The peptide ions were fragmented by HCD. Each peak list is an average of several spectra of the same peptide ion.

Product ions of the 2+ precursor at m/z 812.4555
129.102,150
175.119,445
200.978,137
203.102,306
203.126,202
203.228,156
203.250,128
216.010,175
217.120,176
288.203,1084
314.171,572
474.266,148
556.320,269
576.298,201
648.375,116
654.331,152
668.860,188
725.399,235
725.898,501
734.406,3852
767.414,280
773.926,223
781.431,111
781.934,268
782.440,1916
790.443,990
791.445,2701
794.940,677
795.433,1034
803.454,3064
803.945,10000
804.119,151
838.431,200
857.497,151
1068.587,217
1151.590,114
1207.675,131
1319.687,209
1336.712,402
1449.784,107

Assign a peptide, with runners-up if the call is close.
  VQTARPNRINGEIR (confident)

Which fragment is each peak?
y1	175.119
y2	288.203
y4	474.266
y7	857.497
y9	1068.587
y11^2	648.375
b5	556.320
b7	767.414
b11	1207.675
b12	1336.712
b12^2	668.860
b13	1449.784
b13^2	725.399
b12-NH3	1319.687
precursor-H2O^2	803.454
precursor-NH3^2	803.945

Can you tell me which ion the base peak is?
The signal at m/z 803.945 is annotated precursor-NH3^2: the whole peptide after loss of ammonia.

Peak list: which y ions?
y1, y2, y4, y7, y9 and y11.

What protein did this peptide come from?
Translation initiation factor IF-3 (infC, P0A707), residues 7 to 20.

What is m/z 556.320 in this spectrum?
m/z: 556.320 | Ion: b5 | Description: the first 5 residues (VQTAR), charge 1+